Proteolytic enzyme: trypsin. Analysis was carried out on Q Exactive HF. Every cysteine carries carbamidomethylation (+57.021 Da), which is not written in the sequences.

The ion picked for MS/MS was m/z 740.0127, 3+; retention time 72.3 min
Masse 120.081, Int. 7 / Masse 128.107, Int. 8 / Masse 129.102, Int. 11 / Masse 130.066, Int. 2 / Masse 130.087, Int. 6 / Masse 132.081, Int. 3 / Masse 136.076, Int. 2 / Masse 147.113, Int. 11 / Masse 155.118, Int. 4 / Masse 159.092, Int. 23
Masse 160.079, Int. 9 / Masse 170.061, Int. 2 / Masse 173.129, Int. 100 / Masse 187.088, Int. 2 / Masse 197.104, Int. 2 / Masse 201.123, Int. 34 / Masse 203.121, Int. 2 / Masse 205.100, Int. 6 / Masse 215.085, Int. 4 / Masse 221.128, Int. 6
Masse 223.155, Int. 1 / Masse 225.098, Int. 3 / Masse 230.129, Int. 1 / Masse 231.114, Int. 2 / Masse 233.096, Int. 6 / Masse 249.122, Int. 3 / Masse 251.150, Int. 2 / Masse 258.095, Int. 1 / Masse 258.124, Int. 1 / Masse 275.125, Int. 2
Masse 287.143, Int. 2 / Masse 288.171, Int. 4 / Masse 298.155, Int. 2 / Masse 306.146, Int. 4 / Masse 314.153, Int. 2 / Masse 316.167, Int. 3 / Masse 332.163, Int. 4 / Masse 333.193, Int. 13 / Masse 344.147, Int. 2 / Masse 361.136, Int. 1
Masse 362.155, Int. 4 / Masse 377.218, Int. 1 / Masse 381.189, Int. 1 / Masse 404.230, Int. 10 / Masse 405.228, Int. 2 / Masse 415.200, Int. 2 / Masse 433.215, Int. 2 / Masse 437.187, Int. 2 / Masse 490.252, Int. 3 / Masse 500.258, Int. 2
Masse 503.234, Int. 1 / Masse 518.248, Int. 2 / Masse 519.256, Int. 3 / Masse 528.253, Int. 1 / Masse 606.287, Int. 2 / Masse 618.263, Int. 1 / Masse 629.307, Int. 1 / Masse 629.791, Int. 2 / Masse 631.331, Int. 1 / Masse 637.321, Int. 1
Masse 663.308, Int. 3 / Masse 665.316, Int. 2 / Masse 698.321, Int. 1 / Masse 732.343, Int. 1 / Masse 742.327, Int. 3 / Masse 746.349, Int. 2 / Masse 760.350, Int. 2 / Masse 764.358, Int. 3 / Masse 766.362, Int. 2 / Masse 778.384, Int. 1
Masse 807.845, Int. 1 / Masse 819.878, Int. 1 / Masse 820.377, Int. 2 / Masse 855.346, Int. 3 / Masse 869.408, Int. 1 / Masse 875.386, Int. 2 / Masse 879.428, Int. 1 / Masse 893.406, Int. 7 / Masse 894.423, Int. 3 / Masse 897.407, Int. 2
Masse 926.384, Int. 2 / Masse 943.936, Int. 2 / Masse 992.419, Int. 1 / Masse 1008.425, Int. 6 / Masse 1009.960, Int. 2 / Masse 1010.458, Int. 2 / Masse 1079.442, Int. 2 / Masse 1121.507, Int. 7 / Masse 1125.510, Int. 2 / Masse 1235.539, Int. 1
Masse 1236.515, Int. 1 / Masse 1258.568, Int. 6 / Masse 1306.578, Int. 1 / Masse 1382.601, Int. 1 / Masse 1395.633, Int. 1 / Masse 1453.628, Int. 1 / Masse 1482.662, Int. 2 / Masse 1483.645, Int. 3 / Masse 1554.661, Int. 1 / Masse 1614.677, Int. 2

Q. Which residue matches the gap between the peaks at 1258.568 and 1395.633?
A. The step is 137.065; histidine (H) has residue mass 137.059 and matches it.

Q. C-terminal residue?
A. The residue is lysine (K).

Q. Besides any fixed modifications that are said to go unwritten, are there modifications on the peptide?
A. No modification to report.

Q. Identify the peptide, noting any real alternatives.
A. TVMTFGVSHHLDETGSDAWK
Probability correct: 0.99

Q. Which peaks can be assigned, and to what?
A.
120.081,immonium F
129.102,y1-H2O
130.087,y1-NH3
147.113,y1
159.092,immonium W
173.129,a2
197.104,internal-SH-CO
201.123,b2
203.121,internal-VM-CO
205.100,internal-MT-CO
215.085,internal-MT-H2O
221.128,internal-TF-CO
223.155,internal-HL-CO
225.098,internal-SH
230.129,internal-AW-CO
231.114,internal-VM
233.096,internal-MT
249.122,internal-TF
251.150,internal-HL
258.124,internal-AW
275.125,internal-HH
306.146,internal-TFG
314.153,b3-H2O
316.167,y2-NH3
332.163,b3
333.193,y2
344.147,internal-SHH-H2O
361.136,internal-TGSD
362.155,internal-SHH
381.189,internal-GVSH
404.230,y3
415.200,b4-H2O
433.215,b4
437.187,internal-MTFG
503.234,internal-HHLD
519.256,y4
606.287,y5
629.791,y11^2
663.308,y6
698.321,y12^2
746.349,y7-H2O
764.358,y7
819.878,y15^2
820.377,y15^2+i
875.386,y8-H2O
893.406,y8
943.936,y17^2
1008.425,y9
1121.507,y10
1258.568,y11
1395.633,y12
1482.662,y13

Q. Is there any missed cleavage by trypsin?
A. Missed sites: 0.

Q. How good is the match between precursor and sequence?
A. m/z (calc) = 740.0126; error = +0.1 ppm.